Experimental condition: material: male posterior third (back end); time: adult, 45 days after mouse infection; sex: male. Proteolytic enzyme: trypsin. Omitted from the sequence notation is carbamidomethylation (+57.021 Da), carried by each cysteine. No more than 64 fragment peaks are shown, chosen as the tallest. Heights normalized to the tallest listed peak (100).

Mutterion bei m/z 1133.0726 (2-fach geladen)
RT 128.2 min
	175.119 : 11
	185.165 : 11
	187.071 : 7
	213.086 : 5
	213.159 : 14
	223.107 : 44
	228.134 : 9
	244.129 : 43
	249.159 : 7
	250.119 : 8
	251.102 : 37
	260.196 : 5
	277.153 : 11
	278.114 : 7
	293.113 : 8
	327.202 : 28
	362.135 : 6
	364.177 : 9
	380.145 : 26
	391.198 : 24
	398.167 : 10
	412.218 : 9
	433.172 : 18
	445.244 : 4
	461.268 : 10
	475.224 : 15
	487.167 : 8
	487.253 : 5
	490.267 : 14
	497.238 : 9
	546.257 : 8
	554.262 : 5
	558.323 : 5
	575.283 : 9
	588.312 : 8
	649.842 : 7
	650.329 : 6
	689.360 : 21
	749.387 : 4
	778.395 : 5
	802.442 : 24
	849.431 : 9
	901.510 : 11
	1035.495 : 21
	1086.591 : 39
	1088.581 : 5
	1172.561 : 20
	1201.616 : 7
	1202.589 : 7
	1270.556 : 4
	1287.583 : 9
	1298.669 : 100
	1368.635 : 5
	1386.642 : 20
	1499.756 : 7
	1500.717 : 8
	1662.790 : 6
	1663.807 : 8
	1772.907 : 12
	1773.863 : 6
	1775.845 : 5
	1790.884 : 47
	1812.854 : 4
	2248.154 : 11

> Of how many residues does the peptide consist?
Number of residues: 20.

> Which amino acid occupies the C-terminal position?
K, that is, lysine.

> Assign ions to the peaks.
b3	327.202
int LNY	391.198
y10	1035.495
y13	1386.642
y11	1172.561
b4	490.267
b2	213.159
a2	185.165
y4	461.268
y8	849.431
y12	1287.583
y15 M+1	1663.807
y15	1662.790
int NYLY	554.262
y7	778.395
y13-H2O	1368.635
y2	260.196
b6-NH3	749.387
y12-NH3	1270.556

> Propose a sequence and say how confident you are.
VLNYLYIVDHGEATTDSNLK (99%)

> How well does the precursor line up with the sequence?
m/z calculated: 1133.0735. Resulting error: -0.8 ppm.

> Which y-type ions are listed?
y2, y4, y7, y8, y10, y11, y12, y13 and y15.

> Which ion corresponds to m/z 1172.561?
The peak at m/z 1172.561 is y11: the last 11 residues (HGEATTDSNLK), charge 1+.

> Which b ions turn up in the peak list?
b2, b3 and b4.